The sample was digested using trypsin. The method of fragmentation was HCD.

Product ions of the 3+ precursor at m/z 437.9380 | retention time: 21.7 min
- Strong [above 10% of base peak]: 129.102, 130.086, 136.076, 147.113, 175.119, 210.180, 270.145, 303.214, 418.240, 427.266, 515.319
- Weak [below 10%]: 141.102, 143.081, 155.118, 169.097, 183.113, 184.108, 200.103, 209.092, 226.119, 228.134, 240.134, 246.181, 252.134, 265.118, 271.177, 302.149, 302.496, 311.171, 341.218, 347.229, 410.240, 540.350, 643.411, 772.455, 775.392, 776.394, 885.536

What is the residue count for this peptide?
13 residues.

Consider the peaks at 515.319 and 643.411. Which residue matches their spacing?
The observed gap, 128.092, agrees with the residue mass of lysine (K), 128.095.

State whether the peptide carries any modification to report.
None.

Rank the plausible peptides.
KAAGVLEKPATVK, confident, 99%

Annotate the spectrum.
147.113: y1 | 246.181: y2 | 347.229: y3 | 515.319: y5 | 643.411: y6 | 772.455: y7 | 885.536: y8 | 271.177: b3 | 427.266: b5 | 540.350: b6 | 129.102: y1-H2O | 130.086: y1-NH3 | 183.113: b2-NH3 | 311.171: b4-NH3 | 410.240: b5-NH3 | 200.103: internal-AAG | 228.134: internal-AGV | 252.134: internal-PAT-H2O | 270.145: internal-PAT | 341.218: internal-AGVL

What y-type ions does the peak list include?
y1, y2, y3, y5, y6, y7 and y8.

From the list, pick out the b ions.
b3, b5 and b6.

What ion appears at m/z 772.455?
The identity of the m/z 772.455 peak is y7: the last 7 residues (EKPATVK), charge 1+.